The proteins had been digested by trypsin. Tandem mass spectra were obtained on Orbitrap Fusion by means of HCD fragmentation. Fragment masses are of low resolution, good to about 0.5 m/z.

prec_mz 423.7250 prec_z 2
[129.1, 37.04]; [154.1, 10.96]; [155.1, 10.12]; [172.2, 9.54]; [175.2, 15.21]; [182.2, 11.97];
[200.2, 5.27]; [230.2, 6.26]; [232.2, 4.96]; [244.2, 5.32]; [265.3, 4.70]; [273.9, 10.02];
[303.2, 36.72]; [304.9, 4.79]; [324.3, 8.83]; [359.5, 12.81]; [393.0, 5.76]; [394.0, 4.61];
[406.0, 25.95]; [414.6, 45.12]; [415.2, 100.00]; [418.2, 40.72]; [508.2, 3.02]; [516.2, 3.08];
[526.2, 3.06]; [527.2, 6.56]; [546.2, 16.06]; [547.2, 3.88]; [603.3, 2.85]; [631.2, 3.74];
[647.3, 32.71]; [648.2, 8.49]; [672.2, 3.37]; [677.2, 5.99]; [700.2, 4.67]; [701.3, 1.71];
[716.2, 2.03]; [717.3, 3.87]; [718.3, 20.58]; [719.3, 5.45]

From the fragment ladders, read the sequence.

The precursor at m/z 423.7250, charge 2+, has a neutral mass of 845.435 Da.

Series: y; read from: C-terminus; start: water plus a proton (19.018):
y1 175.2: +156.2 = R
y2 232.2: +57.0 = G
y3 303.2: +71.0 = A
y4 418.2: +115.0 = D
y5 546.2: +128.0 = K/Q
y6 647.3: +101.1 = T
y7 718.3: +71.0 = A
Going from the last y ion to the whole peptide (MH+): 128.1 = K/Q

For the b series, read from the N-terminus and start from a proton (1.007):
b2 200.2: +199.2 = possibly A + K/Q
b? 672.2: +472.0 = a gap, not read here
Final b -> MH+ less water: 156.2 = R

The peptide in the match is QATKDAGR, at 845.436 Da by calculation. The steps do not tell K from Q, so the letters chosen there are not shown by the ladders.

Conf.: firm
Fragment assignments: 175.2 y(1) | 232.2 y(2) | 303.2 y(3) | 418.2 y(4) | 546.2 y(5) | 273.9 y(5)(2+) | 647.3 y(6) | 324.3 y(6)(2+) | 718.3 y(7) | 200.2 b(2) | 672.2 b(7) | 700.2 y(7)-18 | 182.2 b(2)-18 | 526.2 b(5)-18 | 527.2 b(5)-17 | 172.2 a(2) | 516.2 a(5) | 414.6 precursor-18(2+) | 547.2 y(5)+i | 648.2 y(6)+i | 719.3 y(7)+i